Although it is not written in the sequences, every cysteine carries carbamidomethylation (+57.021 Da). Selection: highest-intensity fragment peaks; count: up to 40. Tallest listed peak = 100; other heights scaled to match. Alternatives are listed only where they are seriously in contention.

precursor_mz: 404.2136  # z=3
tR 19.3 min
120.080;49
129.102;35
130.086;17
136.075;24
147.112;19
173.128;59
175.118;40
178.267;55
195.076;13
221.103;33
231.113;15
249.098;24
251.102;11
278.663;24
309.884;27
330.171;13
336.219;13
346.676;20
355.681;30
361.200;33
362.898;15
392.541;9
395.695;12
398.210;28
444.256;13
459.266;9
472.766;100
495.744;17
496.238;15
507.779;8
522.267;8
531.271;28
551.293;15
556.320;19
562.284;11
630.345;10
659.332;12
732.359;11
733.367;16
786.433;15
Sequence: EHGSELNLRR
Match probability: 0.90
Modifications: none | Error: -2.0 ppm | Cleavages seen: 5 of 9 | Protein match: Glucose-6-phosphate isomerase (GPI, A0A2I3NEH6) | Position in protein: 58-67 | Neutral mass: 1209.619 Da | Order not fixed by the main ion series: S4-E5, L6-R9
Matched peaks: 175.118 (y1) | 249.098 (b2-H2O) | 336.219 (y5^2+) | 361.200 (y9^3+) | 398.210 (parent-H2O^3+) | 444.256 (y7^2+) | 472.766 (y8^2+)

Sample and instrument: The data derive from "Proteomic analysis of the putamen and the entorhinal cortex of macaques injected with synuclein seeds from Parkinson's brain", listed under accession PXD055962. Baboons were injected in the striatum with small or large alpha-synuclein proteopathic seeds purified from Parkinson's disease brains to study prion-like spreading in primates. Proteomics of the putamen (local) and entorhinal cortex (distant) was performed to assess temporal and spatial responses to seed injection. Experimental condition: organism: Papio (baboon). Peptides were produced with trypsin as the protease. For these measurements the instrument was Orbitrap Fusion Lumos and fragmentation was done by HCD.